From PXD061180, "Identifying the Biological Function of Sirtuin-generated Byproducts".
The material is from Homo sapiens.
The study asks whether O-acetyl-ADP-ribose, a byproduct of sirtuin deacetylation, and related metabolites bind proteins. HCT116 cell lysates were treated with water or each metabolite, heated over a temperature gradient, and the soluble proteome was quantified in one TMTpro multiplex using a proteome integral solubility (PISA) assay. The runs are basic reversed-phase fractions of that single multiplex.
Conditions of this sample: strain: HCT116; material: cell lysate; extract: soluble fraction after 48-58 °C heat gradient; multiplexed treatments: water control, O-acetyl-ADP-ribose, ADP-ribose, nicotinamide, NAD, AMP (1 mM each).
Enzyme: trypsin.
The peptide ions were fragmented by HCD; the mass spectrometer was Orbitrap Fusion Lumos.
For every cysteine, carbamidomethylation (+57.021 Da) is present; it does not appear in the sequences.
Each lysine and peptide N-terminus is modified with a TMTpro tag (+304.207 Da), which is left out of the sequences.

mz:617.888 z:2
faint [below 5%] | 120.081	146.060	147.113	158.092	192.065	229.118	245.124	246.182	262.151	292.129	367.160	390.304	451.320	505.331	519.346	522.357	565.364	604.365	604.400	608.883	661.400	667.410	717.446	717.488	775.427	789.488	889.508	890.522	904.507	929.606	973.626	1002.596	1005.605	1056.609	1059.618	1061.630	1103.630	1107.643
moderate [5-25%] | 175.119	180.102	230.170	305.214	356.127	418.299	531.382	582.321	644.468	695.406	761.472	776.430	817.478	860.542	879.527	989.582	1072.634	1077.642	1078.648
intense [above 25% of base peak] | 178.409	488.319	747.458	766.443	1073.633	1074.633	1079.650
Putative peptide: ITLDLLSR
Estimated confidence: 98%
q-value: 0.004 | Protein: AF4/FMR2 family member 1 (AFF1, P51825) | Position in protein: 765-772 | Precursor neutral mass: 1233.761 Da
Peak identities:
y_4: 488.319
b_4: 747.458
b_1: 418.299
y_1: 175.119
b_5: 860.542
cleaved tag: 305.214
y_7: 817.478
precursor-H2O 2+: 608.883
a_1: 390.304
y_2-NH3: 245.124
b_6: 973.626
b_2: 519.346
y_2: 262.151
y_1-NH3: 158.092